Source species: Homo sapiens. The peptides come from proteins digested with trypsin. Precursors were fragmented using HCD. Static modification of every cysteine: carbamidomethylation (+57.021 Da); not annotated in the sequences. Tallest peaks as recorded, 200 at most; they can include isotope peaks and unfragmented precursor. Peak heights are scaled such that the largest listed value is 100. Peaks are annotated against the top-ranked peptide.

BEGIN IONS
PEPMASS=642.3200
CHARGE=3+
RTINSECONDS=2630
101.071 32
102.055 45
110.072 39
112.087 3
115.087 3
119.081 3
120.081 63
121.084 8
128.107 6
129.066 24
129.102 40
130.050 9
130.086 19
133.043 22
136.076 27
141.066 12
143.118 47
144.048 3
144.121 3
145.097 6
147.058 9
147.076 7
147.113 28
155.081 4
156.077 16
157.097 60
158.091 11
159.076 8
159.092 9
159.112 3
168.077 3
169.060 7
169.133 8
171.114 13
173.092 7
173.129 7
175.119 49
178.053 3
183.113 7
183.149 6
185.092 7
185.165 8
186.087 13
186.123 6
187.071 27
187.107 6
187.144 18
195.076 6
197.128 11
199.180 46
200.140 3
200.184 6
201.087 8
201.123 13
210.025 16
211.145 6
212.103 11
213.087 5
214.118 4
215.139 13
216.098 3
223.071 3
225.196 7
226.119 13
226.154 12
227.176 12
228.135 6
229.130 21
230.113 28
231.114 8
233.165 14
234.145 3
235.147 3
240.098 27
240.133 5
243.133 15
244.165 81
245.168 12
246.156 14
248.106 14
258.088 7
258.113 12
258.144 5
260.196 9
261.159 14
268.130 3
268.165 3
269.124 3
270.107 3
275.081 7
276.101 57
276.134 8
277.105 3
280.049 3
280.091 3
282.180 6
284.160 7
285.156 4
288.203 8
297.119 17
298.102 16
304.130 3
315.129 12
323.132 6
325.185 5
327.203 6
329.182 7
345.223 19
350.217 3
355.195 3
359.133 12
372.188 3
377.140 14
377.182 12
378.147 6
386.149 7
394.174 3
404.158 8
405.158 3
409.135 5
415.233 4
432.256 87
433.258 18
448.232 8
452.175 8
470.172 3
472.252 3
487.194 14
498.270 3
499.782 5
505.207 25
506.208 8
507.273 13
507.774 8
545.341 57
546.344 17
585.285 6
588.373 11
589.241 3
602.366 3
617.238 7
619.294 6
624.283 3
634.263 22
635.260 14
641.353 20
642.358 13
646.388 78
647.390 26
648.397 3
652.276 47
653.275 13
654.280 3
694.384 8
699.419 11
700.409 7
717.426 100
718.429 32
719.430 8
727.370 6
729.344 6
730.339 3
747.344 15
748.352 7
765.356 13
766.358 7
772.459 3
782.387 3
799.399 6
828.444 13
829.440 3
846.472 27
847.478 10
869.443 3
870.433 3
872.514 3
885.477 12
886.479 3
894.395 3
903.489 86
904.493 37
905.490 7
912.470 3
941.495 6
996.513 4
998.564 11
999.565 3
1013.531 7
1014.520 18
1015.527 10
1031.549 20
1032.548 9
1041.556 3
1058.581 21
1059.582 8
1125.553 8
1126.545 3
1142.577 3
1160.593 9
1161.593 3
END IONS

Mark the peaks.
175.119 y1 +R | 246.156 y2 +A | 345.223 y3 +V | 432.256 y4 +S | 545.341 y5 +L | 646.388 y6 +T | 717.426 y7 +A | 846.472 y8 +E | 903.489 y9 +G | 1031.549 y10 +Q | 1160.593 y11 +E | 276.101 b2 +(carb)-TM | 505.207 b4 +TQ | 652.276 b5 +F | 765.356 b6 +L | 894.395 b7 +E | 158.091 y1-NH3 | 229.130 y2-NH3 | 415.233 y4-NH3 | 699.419 y7-H2O | 885.477 y9-H2O | 1013.531 y10-H2O | 1014.520 y10-NH3 | 507.273 y10-H2O++ | 1142.577 y11-H2O | 258.088 b2-H2O | 487.194 b4-H2O | 634.263 b5-H2O | 747.344 b6-H2O | 248.106 a2 | 624.283 a5 | 143.118 int. VA-CO | 145.097 int. AT-CO | 155.081 int. AT-H2O | 159.076 int. GE-CO | 159.112 int. SV-CO | 169.060 int. GE-H2O | 171.114 int. VA | 173.092 int. AT | 173.129 int. LS-CO | 183.113 int. LS-H2O | 186.087 int. QG | 187.071 int. GE | 187.107 int. SV | 187.144 int. TL-CO | 197.128 int. TL-H2O | 201.087 int. EA | 201.123 int. LS | 212.103 int. TQ-H2O | 215.139 int. TL | 230.113 int. TQ | 233.165 int. FL-CO | 240.133 int. SVA-H2O | 243.133 int. LE | 258.144 int. SVA | 261.159 int. FL | 276.134 int. QF | 297.119 int. EQG-H2O | 315.129 int. EQG | 377.182 int. TQF | 101.071 imm(Q) | 102.055 imm(E) | 112.087 imm(R-NH3) | 120.081 imm(F) | 121.084 imm(F) isotope | 144.121 int. VA-CO isotope | 231.114 int. TQ isotope | 277.105 b2 isotope | 433.258 y4 isotope | 506.208 b4 isotope | 507.774 y10-H2O++ isotope | 546.344 y5 isotope | 647.390 y6 isotope | 648.397 y6 2nd isotope | 653.275 b5 isotope | 654.280 b5 2nd isotope | 718.429 y7 isotope | 719.430 y7 2nd isotope | 748.352 b6-H2O isotope | 766.358 b6 isotope | 847.478 y8 isotope | 886.479 y9-H2O isotope | 904.493 y9 isotope | 905.490 y9 2nd isotope | 1015.527 y10-NH3 isotope | 1032.548 y10 isotope | 1161.593 y11 isotope

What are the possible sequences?
- (carb)-TMTQFLEQGEATLSVAR, probability 0.99

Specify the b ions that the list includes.
b2, b4, b5, b6 and b7.

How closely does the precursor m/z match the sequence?
Theory gives m/z 642.3193; the error is then +1.1 ppm.